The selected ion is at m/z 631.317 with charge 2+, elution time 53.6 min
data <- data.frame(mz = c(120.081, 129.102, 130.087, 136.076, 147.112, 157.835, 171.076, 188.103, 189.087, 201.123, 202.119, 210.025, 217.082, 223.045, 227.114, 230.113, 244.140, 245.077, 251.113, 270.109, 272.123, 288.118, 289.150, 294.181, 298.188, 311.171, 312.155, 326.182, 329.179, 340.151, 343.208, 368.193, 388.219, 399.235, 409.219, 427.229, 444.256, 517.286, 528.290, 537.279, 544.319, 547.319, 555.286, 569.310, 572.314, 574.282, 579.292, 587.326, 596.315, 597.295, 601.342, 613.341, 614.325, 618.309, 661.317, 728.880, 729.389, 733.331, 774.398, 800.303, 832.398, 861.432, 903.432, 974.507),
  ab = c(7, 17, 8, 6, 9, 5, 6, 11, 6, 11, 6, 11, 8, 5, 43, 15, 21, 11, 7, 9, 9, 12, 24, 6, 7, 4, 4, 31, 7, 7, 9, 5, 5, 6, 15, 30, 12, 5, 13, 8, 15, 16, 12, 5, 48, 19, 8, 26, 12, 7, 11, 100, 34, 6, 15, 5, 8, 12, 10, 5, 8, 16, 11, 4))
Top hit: ATDLSLSPGGESK
Confidence in the match: probable
Modified residues: none | Chemical formula: C52H88N14O22 | Matched intensity: 14% | Protein: Proline-rich transmembrane protein 2 (PRRT2, Q7Z6L0) | Protein positions: 84-96 | Measured neutral mass: 1260.619 Da | Specificity: one end was not made by the enzyme | Residues the ladder does not order: A1-D3, P8-S12
Marked peaks:
574.28	y6
129.10	y1-H2O
861.43	y9
661.32	y7
288.12	b3
774.40	y8
147.11	y1
270.11	b3-H2O
130.09	y1-NH3
974.51	y10

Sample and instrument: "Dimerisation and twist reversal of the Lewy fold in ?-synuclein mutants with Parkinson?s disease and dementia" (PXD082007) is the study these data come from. Organism(s): Homo sapiens. The sample: material: brain; extract: sarkosyl-insoluble fraction; clinical group: Parkinson's disease; method: label-free LC-MS/MS, Q Exactive Plus. Proteins were digested with trypsin. Frag. method: HCD.